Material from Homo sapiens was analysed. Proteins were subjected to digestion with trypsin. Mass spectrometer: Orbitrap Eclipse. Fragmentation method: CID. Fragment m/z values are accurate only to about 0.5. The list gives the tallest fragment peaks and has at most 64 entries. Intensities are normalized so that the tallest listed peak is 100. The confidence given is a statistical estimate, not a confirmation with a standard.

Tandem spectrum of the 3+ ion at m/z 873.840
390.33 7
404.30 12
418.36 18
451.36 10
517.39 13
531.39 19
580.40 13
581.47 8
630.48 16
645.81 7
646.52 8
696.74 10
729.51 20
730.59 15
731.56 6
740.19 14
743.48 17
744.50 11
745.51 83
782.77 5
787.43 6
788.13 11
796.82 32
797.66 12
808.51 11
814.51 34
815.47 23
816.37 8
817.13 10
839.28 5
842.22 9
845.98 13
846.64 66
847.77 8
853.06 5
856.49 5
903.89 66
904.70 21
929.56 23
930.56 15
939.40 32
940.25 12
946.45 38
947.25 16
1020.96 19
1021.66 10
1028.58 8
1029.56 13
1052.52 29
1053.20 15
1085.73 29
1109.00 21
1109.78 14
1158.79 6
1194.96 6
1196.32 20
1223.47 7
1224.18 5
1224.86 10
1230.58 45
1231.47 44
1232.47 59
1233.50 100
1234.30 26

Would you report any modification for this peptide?
Yes, record a TMTpro tag on the N-terminus, a TMTpro tag on K5 and a TMTpro tag on K15.

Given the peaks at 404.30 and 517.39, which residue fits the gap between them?
Gap of 113.09 observed, consistent with residue mass 113.08 for leucine or isoleucine (L/I).

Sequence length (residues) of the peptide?
15 residues in total.

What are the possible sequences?
[TMTpro]-VLPDK[TMTpro]ETSLVDAYEK[TMTpro] (prob. 99%)

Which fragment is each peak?
b1 = 404.30 | y1 = 451.36 | b2 = 517.39 | y2 = 580.40 | b6^2+ = 645.81 | b7^2+ = 696.74 | b4 = 729.51 | b8^2+ = 740.19 | y3 = 743.48 | b9-H2O^2+ = 787.43 | b9^2+ = 796.82 | y4 = 814.51 | y4 iso1 = 815.47 | b10^2+ = 845.98 | b11^2+ = 903.89 | y5 = 929.56 | y5 iso1 = 930.56 | b12^2+ = 939.40 | y11^2+ = 946.45 | b13^2+ = 1020.96 | y6 = 1028.58 | y13^2+ = 1052.52 | y14^2+ = 1109.00

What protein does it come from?
Dihydropyrimidinase-related protein 5 (DPYSL5, Q9BPU6), residues 101 to 115.

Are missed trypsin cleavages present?
1 in total, after K5.

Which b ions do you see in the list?
b1, b2, b4, b6, b7, b8, b9, b10, b11, b12 and b13.

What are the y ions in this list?
y1, y2, y3, y4, y5, y6, y11, y13 and y14.